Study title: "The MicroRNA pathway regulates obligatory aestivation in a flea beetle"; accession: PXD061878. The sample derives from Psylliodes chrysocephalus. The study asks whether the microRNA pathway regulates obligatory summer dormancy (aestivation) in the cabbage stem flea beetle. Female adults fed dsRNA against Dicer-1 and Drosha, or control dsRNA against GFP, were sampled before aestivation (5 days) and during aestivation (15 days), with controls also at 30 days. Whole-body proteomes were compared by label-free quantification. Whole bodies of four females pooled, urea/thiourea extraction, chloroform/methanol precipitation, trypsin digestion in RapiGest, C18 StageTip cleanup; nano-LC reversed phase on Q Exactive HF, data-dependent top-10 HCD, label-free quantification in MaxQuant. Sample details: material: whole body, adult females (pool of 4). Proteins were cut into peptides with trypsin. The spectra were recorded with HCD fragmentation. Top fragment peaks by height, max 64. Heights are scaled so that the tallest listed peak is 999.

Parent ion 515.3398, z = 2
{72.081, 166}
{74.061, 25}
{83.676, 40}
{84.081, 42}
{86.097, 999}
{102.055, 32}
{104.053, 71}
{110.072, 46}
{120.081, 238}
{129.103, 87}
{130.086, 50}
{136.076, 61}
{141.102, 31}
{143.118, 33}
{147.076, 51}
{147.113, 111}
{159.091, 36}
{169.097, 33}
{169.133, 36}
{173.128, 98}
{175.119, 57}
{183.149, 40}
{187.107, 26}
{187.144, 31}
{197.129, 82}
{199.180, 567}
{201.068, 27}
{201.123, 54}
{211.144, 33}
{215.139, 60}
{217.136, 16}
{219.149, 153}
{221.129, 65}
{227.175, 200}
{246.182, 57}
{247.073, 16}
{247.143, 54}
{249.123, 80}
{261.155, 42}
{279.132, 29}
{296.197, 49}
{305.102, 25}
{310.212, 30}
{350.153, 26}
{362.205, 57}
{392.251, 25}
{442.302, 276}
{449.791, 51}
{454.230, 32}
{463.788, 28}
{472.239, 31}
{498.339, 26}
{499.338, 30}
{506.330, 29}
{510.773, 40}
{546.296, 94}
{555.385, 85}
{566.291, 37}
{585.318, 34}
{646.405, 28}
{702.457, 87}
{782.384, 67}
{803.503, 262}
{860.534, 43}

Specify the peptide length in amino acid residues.
Number of residues: 9.

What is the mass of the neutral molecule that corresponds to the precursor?
1028.665 Da, where the mass equals 2 times (m/z − 1.00728).

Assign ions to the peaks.
72.081 = Imm-V; 74.061 = Imm-T; 84.081 = Imm-K-NH3; 86.097 = Imm-L/I; 120.081 = Imm-F; 129.103 = y1-H2O; 130.086 = y1-NH3; 147.113 = y1; 169.133 = PV-CO internal; 183.149 = LP-CO internal; 187.144 = LT-CO internal; 197.129 = PV internal; 199.180 = a2; 211.144 = LP internal; 215.139 = LT internal; 221.129 = TF-CO internal; 227.175 = b2; 246.182 = y2; 249.123 = TF internal; 296.197 = PVV internal; 310.212 = b3-H2O; 362.205 = LTF internal; 442.302 = y4; 449.791 = y8-H2O++; 506.330 = p-H2O++; 555.385 = y5; 702.457 = y6; 803.503 = y7

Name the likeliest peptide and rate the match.
LLTFLPVVK (99%)

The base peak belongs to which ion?
The ion Imm-L/I accounts for m/z 86.097: the immonium ion of leucine or isoleucine.